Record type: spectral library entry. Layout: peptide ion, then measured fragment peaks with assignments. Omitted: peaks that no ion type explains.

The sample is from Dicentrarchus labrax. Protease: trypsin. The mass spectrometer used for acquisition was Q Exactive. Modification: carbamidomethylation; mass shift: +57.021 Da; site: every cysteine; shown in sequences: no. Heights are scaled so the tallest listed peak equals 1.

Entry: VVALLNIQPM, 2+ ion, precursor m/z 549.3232
```
[84.045,0.085] Q-NH3 immonium
[86.097,0.416] L/I immonium
[87.056,0.021] N immonium
[101.071,0.076] Q immonium
[104.053,0.029] M immonium
[150.058,0.070] y1
[157.133,0.026] int. AL-CO
[171.149,0.179] a2
[185.128,0.051] int. AL
[199.144,0.175] b2
[199.180,0.019] int. LL-CO
[200.139,0.052] int. LN-CO
[227.175,0.030] int. LL
[228.134,0.122] int. LN
[242.150,0.071] int. IQ
[247.111,1.000] y2
[270.181,0.171] b3
[284.197,0.061] int. VAL
[298.212,0.040] int. ALL
[341.218,0.082] int. LLN
[355.270,0.047] a4
[356.192,0.052] int. NIQ
[357.159,0.046] y3-H2O
[383.265,0.086] b4
[397.282,0.058] int. VALL
[412.255,0.059] int. ALLN
[496.349,0.054] b5
[593.364,0.031] b6-NH3
[610.394,0.074] b6
[723.475,0.023] b7
```
Estimated confidence: 99%

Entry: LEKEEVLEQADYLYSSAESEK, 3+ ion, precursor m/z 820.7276
```
[201.087,0.045] int. AE
[213.160,0.034] int. VL
[215.139,0.107] a2
[240.098,0.145] int. EQ-H2O
[243.134,0.149] b2
[249.159,0.092] int. YL-CO
[251.103,0.099] int. YS
[258.109,0.066] int. EQ
[258.145,0.074] y2-H2O
[276.156,0.065] y2
[277.155,0.070] int. YL
[279.097,0.059] int. DY
[315.130,0.061] int. QAD
[350.134,0.066] int. ADY
[358.161,0.042] int. EEV
[363.187,0.250] y3
[371.192,0.062] int. LEQ
[375.152,0.048] int. SSAE
[444.173,0.053] int. EQAD
[463.219,0.039] int. ADYL
[474.220,0.068] y4-H2O
[482.264,0.039] b4-H2O
[486.257,0.076] int. KEEV
[492.230,0.126] y4
[500.271,0.070] b4
[563.266,0.117] y5
[629.313,0.100] b5
[650.299,0.254] y6
[700.391,0.041] a6
[710.369,0.067] b6-H2O
[728.382,0.285] b6
[737.331,0.676] y7
[823.461,0.041] b7-H2O
[841.468,0.188] b7
[882.383,0.049] y8-H2O
[900.394,1.000] y8
[970.510,0.115] b8
[1013.478,0.341] y9
[1176.538,0.160] y10
[1284.633,0.197] b11
[1291.569,0.201] y11
[1362.602,0.112] y12
[1447.693,0.053] b12
```
Estimated confidence: 99%